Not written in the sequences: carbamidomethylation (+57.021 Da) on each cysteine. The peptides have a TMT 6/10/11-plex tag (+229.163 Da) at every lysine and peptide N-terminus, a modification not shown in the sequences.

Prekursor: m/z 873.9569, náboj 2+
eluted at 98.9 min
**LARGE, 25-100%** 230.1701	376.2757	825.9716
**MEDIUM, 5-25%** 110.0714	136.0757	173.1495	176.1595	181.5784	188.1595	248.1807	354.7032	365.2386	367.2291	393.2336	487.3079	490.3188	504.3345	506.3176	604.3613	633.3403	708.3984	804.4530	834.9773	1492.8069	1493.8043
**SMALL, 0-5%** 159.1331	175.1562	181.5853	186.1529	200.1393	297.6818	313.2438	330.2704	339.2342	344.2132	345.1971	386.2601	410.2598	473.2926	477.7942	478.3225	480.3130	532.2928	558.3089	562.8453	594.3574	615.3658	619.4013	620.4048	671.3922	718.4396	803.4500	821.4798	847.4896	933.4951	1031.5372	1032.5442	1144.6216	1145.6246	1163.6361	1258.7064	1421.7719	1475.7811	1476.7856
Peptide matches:
1) YLIS[Phospho]DEINNK [very high]
Mods: phosphorylation on S4 | Formula: C69[13C]8H126N15[15N]2O26P | Calculated mass: 1745.9007 Da | Explained intensity: 44% | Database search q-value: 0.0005 | From protein: Uncharacterized protein (PF3D7_1229000, Q8I5C8) | Protein positions: 153-162 | Organism: Plasmodium falciparum
Annotation: immonium Y 136.0757, whole tag 230.1701, a1 365.2386, y1 376.2757, b1 393.2336, y2-NH3 473.2926, a2 478.3225, y2 490.3188, b2 506.3176, y3 604.3613, b3 619.4013, b5-H3PO4 803.4500

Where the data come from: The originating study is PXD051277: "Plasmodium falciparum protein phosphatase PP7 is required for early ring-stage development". The sample originates from Plasmodium falciparum 3D7. Conditions of this sample: strain: 3D7 DiCre PP7-HA:loxP; material: schizonts (saponin-lysed parasite pellet); medium: RPMI 1640 with Albumax II in human erythrocytes; extract: SMOAC phosphopeptide enrichment, basic reversed-phase fractionation; tmt channels: vehicle (DMSO) vs rapamycin-induced PP7 disruption, 5 each; fraction: fraction 4. Cleavage enzyme: trypsin. The spectra come from Orbitrap Eclipse, and fragmentation was by HCD.